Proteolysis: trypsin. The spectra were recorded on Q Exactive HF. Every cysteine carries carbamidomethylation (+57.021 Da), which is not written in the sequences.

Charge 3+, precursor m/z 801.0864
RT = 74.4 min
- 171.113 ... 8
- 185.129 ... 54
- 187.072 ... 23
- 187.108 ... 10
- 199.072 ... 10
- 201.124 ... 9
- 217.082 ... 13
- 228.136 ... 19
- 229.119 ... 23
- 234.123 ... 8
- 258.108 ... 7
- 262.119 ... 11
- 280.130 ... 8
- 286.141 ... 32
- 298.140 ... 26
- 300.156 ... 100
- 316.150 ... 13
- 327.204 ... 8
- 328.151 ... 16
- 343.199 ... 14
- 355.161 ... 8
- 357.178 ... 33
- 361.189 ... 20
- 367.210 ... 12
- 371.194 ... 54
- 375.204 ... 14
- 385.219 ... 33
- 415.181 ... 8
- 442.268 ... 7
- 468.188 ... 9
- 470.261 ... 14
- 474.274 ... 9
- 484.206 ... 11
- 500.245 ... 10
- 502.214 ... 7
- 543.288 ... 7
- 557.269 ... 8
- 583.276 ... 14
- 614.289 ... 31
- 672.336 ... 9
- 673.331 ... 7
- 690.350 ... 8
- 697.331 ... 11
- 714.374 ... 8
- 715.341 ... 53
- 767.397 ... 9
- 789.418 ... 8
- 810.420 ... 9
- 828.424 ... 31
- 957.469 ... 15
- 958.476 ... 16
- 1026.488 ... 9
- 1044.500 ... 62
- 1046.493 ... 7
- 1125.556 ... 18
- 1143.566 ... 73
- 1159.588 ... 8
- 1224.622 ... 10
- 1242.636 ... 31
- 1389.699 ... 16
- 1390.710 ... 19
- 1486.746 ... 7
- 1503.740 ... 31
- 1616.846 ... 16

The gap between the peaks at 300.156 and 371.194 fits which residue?
They sit 71.038 apart, and that matches alanine (A) (residue mass 71.037).

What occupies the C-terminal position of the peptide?
Lysine [K].

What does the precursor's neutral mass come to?
A neutral mass of 2400.237 Da follows from (m/z − 1.00728) × 3.

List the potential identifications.
AIDAVESVINFVVSEITGGDHTK 99%

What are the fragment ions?
300.156 is b3; 1143.566 is y11; 1044.500 is y10; 185.129 is b2; 371.194 is b4; 715.341 is y7; 385.219 is y3; 286.141 is int DAV; 614.289 is y6; 1242.636 is y12; 828.424 is y8; 1503.740 is y14; 298.140 is int VES-H2O; 229.119 is int ID; 187.072 is int DA; 361.189 is int NFV; 1390.710 is y13 M+1; 228.136 is int IN; 1125.556 is y11-H2O; 1616.846 is y15; 1389.699 is y13; 958.476 is y9 M+1; 957.469 is y9; 343.199 is a4; 470.261 is b5; 375.204 is int INF; 217.082 is int ES; 316.150 is int VES; 367.210 is y3-H2O; 262.119 is int NF; 697.331 is y7-H2O; 199.072 is int ES-H2O; 1224.622 is y12-H2O; 500.245 is y4; 187.108 is int SV; 810.420 is y8-H2O; 201.124 is int ID-CO; 1026.488 is y10-H2O; 474.274 is int VINF; 767.397 is b8-H2O; 327.204 is int VIN; 415.181 is int DAVE; 234.123 is int NF-CO; 557.269 is y5; 1159.588 is b11; 171.113 is int AV; 442.268 is a5

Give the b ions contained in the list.
b2, b3, b4, b5 and b11.

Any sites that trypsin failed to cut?
Missed sites: 0.